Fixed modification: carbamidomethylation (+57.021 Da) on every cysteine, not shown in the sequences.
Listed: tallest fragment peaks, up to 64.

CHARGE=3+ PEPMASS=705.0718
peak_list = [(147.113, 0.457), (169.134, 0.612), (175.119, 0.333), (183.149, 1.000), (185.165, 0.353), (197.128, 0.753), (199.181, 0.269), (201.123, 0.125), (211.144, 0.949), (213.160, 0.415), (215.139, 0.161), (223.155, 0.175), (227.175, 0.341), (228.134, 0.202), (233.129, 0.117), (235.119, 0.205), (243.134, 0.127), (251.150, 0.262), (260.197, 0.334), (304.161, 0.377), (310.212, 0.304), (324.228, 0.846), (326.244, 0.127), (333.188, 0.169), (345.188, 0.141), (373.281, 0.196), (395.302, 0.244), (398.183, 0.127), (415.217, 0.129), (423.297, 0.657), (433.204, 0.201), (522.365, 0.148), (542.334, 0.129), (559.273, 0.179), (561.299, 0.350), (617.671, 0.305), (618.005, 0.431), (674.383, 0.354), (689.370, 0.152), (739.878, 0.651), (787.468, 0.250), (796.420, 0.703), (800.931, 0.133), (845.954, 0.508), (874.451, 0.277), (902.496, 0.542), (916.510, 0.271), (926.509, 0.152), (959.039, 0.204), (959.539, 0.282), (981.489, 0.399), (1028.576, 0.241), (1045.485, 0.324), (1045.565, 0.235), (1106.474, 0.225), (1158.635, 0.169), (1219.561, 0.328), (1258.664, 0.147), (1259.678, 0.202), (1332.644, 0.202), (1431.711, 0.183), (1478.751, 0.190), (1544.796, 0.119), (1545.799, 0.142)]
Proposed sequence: VPILVLGYTEPSRAEDIIK
Posterior probability: 99%
Next best: none
PTMs: none | Molecular formula: C97H161N23O29 | Intensity explained: 42% | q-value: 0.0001 | Protein match: Alanine racemase (alr, L7VMM1) | Taxon: Thermoclostridium stercorarium | Precursor neutral mass: 2112.194 Da
Interpreted peaks: 147.113 y_1; 260.197 y_2; 373.281 y_3; 1028.576 y_9; 1258.664 y_11; 1478.751 y_13; 739.878 y_13++; 796.420 y_14++; 845.954 y_15++; 902.496 y_16++; 959.039 y_17++; 197.128 b_2; 310.212 b_3; 423.297 b_4; 522.365 b_5; 169.134 a_2; 395.302 a_4; 324.228 internal PIL; 326.244 internal ILV; 959.539 y_17++ isotope; 1259.678 y_11 isotope

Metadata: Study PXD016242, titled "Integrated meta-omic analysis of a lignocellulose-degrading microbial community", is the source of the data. Conditions of this sample: organism: SEM1b microbial consortium (Ruminiclostridium thermocellum, Coprothermobacter proteolyticus, Methanothermobacter thermautotrophicus and others); material: cells from culture; medium: spruce cellulose medium; time: 23 h. The digesting enzyme was trypsin. The instrument in this experiment was Q Exactive; ions were fragmented by HCD.